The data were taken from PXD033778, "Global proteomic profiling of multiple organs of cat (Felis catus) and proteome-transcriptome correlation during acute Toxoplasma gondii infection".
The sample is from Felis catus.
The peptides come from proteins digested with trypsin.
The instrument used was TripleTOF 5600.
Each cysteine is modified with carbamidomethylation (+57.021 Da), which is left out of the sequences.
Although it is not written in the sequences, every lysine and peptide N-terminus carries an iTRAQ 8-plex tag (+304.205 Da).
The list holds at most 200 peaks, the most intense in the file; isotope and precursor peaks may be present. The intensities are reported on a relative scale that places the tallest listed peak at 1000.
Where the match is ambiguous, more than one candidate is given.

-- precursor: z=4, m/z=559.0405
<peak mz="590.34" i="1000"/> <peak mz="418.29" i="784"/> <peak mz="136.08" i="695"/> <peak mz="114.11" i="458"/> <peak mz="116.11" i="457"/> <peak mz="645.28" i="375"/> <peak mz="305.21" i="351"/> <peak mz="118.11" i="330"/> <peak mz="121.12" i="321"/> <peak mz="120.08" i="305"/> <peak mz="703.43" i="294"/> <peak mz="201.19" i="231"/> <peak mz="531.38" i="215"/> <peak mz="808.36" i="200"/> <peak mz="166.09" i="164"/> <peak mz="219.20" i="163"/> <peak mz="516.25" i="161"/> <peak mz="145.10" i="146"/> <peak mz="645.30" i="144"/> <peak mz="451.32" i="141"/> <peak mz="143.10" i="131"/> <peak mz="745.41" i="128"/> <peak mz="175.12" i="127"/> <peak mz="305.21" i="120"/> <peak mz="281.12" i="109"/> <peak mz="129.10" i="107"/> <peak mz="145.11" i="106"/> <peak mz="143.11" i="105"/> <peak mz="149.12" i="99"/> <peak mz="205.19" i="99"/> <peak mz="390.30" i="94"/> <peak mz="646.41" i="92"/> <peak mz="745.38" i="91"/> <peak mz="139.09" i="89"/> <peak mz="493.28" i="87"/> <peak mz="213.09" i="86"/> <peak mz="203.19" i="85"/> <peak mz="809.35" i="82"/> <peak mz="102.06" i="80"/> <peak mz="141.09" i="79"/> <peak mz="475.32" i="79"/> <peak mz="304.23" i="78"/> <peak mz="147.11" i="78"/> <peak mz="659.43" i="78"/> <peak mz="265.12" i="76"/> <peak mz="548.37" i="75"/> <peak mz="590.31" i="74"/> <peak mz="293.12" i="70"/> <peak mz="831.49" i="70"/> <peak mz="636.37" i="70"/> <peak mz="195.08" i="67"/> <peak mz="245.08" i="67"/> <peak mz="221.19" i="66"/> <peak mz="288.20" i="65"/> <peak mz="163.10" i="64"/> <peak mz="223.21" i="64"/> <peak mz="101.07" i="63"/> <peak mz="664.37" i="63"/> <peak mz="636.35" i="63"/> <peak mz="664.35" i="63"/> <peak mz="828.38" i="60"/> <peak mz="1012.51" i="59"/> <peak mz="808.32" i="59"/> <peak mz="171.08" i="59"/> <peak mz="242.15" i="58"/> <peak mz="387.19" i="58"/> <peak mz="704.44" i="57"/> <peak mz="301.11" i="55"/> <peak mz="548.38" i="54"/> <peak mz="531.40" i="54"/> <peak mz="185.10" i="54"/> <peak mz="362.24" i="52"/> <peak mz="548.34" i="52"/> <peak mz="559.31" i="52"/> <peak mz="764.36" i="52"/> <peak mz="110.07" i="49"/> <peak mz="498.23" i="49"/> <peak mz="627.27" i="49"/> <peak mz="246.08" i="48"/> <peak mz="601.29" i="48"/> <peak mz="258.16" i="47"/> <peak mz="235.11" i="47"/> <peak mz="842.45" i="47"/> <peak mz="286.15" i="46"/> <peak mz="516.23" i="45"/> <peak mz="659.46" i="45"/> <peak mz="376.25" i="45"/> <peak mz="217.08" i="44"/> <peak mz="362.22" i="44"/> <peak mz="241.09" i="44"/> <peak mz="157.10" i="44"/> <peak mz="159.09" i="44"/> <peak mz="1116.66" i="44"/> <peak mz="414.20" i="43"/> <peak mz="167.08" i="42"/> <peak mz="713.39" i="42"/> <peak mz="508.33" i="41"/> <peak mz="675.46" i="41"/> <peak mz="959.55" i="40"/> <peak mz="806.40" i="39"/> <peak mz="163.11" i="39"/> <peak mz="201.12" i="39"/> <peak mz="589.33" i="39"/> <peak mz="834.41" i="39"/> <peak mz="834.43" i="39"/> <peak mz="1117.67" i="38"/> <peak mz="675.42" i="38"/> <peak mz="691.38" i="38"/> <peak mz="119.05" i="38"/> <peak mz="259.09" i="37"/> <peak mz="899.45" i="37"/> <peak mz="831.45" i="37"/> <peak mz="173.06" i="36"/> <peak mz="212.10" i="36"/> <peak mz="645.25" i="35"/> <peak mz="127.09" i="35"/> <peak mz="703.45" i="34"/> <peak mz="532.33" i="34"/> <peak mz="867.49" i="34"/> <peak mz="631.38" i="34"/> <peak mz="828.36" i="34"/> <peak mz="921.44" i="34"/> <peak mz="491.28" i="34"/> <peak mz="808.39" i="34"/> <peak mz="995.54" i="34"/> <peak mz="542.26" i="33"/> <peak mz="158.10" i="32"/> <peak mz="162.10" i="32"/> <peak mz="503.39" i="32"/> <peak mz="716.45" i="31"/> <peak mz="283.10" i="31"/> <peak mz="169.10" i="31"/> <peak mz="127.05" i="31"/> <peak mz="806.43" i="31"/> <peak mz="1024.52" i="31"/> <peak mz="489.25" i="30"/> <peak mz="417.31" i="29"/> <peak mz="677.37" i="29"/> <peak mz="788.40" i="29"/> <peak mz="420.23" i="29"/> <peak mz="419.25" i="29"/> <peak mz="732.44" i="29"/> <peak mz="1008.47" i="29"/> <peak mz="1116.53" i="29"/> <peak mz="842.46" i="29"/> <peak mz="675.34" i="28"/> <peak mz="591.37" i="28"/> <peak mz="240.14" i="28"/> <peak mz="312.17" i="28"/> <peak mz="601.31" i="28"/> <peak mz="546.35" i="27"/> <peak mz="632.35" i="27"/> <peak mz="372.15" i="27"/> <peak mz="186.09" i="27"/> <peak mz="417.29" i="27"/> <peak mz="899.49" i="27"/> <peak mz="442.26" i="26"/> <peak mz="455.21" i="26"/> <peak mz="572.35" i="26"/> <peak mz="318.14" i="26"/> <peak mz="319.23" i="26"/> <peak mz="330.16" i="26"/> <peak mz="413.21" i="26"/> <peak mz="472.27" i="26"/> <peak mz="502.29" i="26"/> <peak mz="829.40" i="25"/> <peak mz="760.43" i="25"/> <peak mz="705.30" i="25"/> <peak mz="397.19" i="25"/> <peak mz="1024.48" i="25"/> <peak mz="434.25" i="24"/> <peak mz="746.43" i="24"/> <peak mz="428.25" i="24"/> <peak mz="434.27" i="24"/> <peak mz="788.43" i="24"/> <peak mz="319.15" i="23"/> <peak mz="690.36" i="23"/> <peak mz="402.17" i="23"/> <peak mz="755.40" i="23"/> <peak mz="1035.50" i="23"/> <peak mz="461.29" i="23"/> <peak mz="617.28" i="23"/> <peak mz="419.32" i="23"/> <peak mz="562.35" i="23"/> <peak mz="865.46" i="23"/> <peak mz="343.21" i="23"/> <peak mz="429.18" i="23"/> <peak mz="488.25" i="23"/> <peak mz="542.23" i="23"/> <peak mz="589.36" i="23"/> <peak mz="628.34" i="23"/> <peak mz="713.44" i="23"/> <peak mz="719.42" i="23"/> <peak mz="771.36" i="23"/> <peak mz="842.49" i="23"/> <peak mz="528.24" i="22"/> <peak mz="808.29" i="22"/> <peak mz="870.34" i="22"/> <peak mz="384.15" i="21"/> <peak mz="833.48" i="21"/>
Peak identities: 166.09 y1, 281.12 y2, 842.45 y4, 418.29 b1, 531.38 b2, 659.43 b3, 716.45 b4, 831.49 b5, 959.55 b6, 390.30 a1, 503.39 a2, 305.21 intact tag, 114.11 reporter ion, 116.11 reporter ion, 118.11 reporter ion, 121.12 reporter ion
What it could be:
* ILQGDQTSDEEKDF, very strong
Modified residues: only the fixed ones
Elemental formula: C82[13C]14H153N23[15N]2O35
Monoisotopic mass: 2232.1371 Da
Intensity explained: 22%
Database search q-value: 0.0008
From protein: SRA stem-loop interacting RNA binding protein (SLIRP, A0ABI7XXB9)
Organism: Felis catus
Observed mass: 2232.133 Da